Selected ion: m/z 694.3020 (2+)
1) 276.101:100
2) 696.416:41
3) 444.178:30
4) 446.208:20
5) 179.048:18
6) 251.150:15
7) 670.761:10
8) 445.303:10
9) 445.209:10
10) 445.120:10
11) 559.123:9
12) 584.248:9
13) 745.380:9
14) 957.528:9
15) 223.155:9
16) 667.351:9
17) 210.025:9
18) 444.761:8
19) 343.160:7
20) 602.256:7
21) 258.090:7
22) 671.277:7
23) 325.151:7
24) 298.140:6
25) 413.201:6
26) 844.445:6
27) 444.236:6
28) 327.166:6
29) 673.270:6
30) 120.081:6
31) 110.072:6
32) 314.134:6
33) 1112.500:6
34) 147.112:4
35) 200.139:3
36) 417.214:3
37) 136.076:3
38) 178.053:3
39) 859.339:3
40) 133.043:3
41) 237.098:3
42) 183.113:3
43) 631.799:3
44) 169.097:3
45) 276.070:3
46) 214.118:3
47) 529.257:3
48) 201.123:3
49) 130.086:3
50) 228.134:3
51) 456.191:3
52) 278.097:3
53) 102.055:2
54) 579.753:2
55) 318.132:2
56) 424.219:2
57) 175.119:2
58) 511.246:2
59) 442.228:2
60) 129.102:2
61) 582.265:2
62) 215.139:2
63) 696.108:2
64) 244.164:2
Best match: EVNVSPC[Carbamidomethyl]PTQPC[Carbamidomethyl] (0.99)
PTMs: carbamidomethylation on C7 and carbamidomethylation on C12
Elemental formula: C56H90N16O21S2
Theoretical neutral mass: 1386.5908 Da
Intensity explained: 37%
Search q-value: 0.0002
Source protein: NPC intracellular cholesterol transporter 2 (NPC2, P61916)
Protein positions: 36-47
Taxon: Homo sapiens
Precursor neutral mass: 1386.589 Da
Cleavage: one end was not made by the enzyme
Order not fixed by the main ion series: E1-N3, P6-C7, P8-Q10
Peak assignments:
1) 276.101:100 [y(2)]
2) 696.416:41 [unassigned]
3) 444.178:30 [unassigned]
4) 446.208:20 [unassigned]
5) 179.048:18 [y(1)]
6) 251.150:15 [unassigned]
7) 670.761:10 [unassigned]
8) 445.303:10 [unassigned]
9) 445.209:10 [unassigned]
10) 445.120:10 [unassigned]
11) 559.123:9 [unassigned]
12) 584.248:9 [y(5)-18]
13) 745.380:9 [unassigned]
14) 957.528:9 [unassigned]
15) 223.155:9 [unassigned]
16) 667.351:9 [unassigned]
17) 210.025:9 [unassigned]
18) 444.761:8 [unassigned]
19) 343.160:7 [b(3)]
20) 602.256:7 [y(5)]
21) 258.090:7 [y(2)-18]
22) 671.277:7 [unassigned]
23) 325.151:7 [b(3)-18]
24) 298.140:6 [unassigned]
25) 413.201:6 [unassigned]
26) 844.445:6 [unassigned]
27) 444.236:6 [unassigned]
28) 327.166:6 [int(PTQ)]
29) 673.270:6 [unassigned]
30) 120.081:6 [unassigned]
31) 110.072:6 [unassigned]
32) 314.134:6 [unassigned]
33) 1112.500:6 [b(10)]
34) 147.112:4 [unassigned]
35) 200.139:3 [unassigned]
36) 417.214:3 [unassigned]
37) 136.076:3 [unassigned]
38) 178.053:3 [unassigned]
39) 859.339:3 [y(7)]
40) 133.043:3 [immonium C(cam)]
41) 237.098:3 [unassigned]
42) 183.113:3 [unassigned]
43) 631.799:3 [unassigned]
44) 169.097:3 [unassigned]
45) 276.070:3 [unassigned]
46) 214.118:3 [unassigned]
47) 529.257:3 [b(5)]
48) 201.123:3 [a(2)]
49) 130.086:3 [unassigned]
50) 228.134:3 [unassigned]
51) 456.191:3 [int(PC[Carbamidomethyl]PT)]
52) 278.097:3 [unassigned]
53) 102.055:2 [a(1)]
54) 579.753:2 [unassigned]
55) 318.132:2 [unassigned]
56) 424.219:2 [b(4)-18]
57) 175.119:2 [unassigned]
58) 511.246:2 [b(5)-18]
59) 442.228:2 [b(4)]
60) 129.102:2 [unassigned]
61) 582.265:2 [unassigned]
62) 215.139:2 [unassigned]
63) 696.108:2 [unassigned]
64) 244.164:2 [unassigned]

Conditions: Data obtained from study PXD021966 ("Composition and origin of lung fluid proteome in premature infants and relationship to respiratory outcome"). The sample under study is from Homo sapiens. Sample conditions: material: tracheal aspirate; clinical group: intubated premature infant with lung injury. Digestion was done with trypsin. How were the spectra acquired? On Q Exactive, using HCD.